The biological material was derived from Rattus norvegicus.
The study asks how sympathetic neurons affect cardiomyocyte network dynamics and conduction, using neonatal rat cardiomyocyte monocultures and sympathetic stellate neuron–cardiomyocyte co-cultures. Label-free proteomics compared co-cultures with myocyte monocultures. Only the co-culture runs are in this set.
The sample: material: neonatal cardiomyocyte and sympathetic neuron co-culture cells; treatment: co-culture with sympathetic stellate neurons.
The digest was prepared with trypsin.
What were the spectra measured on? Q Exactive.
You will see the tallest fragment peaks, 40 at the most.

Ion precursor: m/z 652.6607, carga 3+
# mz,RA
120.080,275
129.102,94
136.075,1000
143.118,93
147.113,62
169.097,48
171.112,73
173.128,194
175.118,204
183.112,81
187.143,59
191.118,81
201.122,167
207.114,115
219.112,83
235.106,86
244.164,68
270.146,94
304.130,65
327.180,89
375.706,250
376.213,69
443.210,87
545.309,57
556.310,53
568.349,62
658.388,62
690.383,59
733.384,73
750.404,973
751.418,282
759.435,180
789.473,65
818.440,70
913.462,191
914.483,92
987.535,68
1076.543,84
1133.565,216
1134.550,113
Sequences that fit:
1. LSSFSTSLGYYPPIMHR (prob. 0.99)
Mods: none; Formula: C90H134N22O25S; Intensity explained: 72%; Measured neutral mass: 1954.960 Da
Ions assigned: 136.08 [imm Y], 750.40 [y6], 120.08 [imm F], 375.71 [y6^2], 1133.57 [y9], 175.12 [y1], 173.13 [a2], 913.46 [y7], 201.12 [b2], 207.11 [internal-SF-28], 270.15 [b3-18], 143.12 [internal-LG-28], 327.18 [y5^2], 443.21 [y3], 235.11 [internal-SF], 1076.54 [y8], 183.11 [b2-18], 733.38 [y6-17], 171.11 [internal-LG], 556.31 [y4]